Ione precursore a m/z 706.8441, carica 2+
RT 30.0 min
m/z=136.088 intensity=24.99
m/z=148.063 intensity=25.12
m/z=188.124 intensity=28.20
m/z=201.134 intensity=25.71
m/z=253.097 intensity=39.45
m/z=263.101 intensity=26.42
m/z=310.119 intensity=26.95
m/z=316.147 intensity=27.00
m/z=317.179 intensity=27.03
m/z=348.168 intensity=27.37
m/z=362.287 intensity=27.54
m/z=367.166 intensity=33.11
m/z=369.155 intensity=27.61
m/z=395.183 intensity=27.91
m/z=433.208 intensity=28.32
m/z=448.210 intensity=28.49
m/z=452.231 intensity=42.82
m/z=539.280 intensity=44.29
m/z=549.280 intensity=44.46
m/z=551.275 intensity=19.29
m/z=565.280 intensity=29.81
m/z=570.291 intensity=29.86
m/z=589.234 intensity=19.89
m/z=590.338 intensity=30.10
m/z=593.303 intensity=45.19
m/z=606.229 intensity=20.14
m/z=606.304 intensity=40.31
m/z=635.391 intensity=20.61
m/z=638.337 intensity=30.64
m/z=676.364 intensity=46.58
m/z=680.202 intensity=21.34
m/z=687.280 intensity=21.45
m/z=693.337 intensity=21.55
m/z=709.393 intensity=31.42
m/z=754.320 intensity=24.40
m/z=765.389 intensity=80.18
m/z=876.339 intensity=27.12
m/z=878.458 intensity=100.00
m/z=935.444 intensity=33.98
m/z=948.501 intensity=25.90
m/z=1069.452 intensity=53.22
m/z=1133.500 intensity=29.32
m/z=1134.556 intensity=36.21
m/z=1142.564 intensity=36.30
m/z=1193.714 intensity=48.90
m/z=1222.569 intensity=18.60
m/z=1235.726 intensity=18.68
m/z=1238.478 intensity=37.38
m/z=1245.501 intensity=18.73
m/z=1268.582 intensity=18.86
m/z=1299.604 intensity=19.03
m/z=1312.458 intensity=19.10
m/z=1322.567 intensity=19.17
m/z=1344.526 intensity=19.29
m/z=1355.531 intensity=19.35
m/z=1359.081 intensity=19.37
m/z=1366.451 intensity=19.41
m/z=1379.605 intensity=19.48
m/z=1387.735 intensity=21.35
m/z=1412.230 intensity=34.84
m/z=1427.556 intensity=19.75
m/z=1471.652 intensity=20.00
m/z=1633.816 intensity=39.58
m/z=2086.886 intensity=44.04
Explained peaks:
| m/z | ion |
|---|---|
| 878.458 | b(9) |
| 765.389 | b(8) |
| 593.303 | b(6) |
| 539.280 | b(11)++ |
| 253.097 | b(2) |
| 310.119 | b(3) |
| 148.063 | y(1) |
Possible sequences:
* DHGGIITAIAQGME [confident, 98%]
Mods: none
Calculated monoisotopic mass: 1411.6766 Da
Precursor mass error: -2.1 ppm
Backbone bonds with an ion: 7 of 13
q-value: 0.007
Source protein: Sortilin-related receptor (SORL1, Q92673)
Position in protein: 544-557
Precursor neutral mass: 1411.674 Da
Order not fixed by the main ion series: D1-H2, G4-I6, T7-A8, A10-Q11, G12-M13

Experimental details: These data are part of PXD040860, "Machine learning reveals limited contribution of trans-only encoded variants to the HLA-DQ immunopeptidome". The material is from Homo sapiens. Experimental condition: run type: fraction series; strain: IHW09093; material: HLA-homozygous B lymphoblastoid cells; medium: RPMI with 15% fetal bovine serum and sodium pyruvate; extract: HLA-DQ-bound peptides (SPVL3 antibody affinity eluate); fraction: RP-HPLC fraction 24. No enzymatic digestion preceded the measurement of these peptides. Spectra from TripleTOF 5600.